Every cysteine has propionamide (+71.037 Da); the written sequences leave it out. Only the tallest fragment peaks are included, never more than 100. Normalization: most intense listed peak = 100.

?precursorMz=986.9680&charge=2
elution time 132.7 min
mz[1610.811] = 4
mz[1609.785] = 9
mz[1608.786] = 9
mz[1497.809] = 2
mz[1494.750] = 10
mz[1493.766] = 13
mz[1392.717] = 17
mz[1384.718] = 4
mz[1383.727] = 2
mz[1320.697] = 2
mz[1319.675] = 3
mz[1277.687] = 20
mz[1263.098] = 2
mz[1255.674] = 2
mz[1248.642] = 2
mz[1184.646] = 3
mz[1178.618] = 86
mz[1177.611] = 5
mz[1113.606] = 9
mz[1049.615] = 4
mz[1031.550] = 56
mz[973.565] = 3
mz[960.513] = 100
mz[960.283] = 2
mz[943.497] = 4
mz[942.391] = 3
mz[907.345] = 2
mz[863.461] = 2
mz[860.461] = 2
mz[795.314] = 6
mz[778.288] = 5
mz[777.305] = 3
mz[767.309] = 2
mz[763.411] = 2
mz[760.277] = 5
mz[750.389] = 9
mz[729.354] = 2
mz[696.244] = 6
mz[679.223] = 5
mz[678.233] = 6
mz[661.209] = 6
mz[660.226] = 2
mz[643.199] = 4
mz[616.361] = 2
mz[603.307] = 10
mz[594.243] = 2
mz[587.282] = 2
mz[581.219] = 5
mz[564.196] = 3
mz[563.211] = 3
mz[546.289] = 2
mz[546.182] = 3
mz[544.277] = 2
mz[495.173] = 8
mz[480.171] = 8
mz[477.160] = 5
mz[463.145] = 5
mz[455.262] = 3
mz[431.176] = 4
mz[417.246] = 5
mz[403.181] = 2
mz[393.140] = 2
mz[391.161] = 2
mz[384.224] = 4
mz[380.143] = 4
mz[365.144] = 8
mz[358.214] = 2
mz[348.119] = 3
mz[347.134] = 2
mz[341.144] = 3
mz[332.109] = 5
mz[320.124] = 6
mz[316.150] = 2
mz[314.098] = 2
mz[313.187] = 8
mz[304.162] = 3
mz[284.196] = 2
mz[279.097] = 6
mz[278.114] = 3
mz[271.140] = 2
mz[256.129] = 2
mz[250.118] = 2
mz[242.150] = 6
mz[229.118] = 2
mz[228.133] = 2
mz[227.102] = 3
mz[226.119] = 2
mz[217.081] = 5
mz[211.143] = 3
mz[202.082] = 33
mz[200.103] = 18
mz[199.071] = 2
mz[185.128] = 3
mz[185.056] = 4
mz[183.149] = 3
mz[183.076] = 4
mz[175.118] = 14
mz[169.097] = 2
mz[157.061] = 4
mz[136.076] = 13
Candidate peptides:
#1 SNYDTDVFAPIFGEIER (confident, 99%)
Modified residues: none | Chemical formula: C89H129N21O30 | Theoretical neutral mass: 1971.9214 Da | Precursor error: +0.0 ppm | Intensity explained: 74% | Measured neutral mass: 1971.921 Da | Order not shown by the fragments: S1-N2, I11-F12
Fragment assignments: 136.076 is imm. Y, 169.097 is internal AP, 175.118 is y1, 183.149 is internal PI-CO, 185.056 is b2-NH3, 199.071 is internal DT-H2O, 202.082 is b2, 211.143 is internal PI, 217.081 is internal DT, 250.118 is internal NY-CO, 278.114 is internal NY, 279.097 is internal YD, 304.162 is y2, 314.098 is internal DTD-H2O, 316.150 is internal TDV, 332.109 is internal DTD, 347.134 is b3-H2O, 348.119 is b3-NH3, 358.214 is internal PIF, 365.144 is b3, 380.143 is internal YDT, 393.140 is internal NYD, 417.246 is y3, 431.176 is internal DTDV, 463.145 is b4-NH3, 480.171 is b4, 495.173 is internal YDTD, 544.277 is internal PIFGE, 546.289 is y4, 563.211 is b5-H2O, 564.196 is b5-NH3, 581.219 is b5, 603.307 is y5, 678.233 is b6-H2O, 679.223 is b6-NH3, 696.244 is b6, 777.305 is b7-H2O, 778.288 is b7-NH3, 795.314 is b7, 863.461 is y7, 942.391 is b8, 943.497 is y8-NH3, 960.513 is y8, 1031.550 is y9, 1178.618 is y10, 1277.687 is y11, 1392.717 is y12, 1493.766 is y13, 1608.786 is y14, 1609.785 is y14 isotope

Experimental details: The sample: method: Q Exactive HF. The digest was prepared with trypsin. For these spectra the fragmentation method was HCD.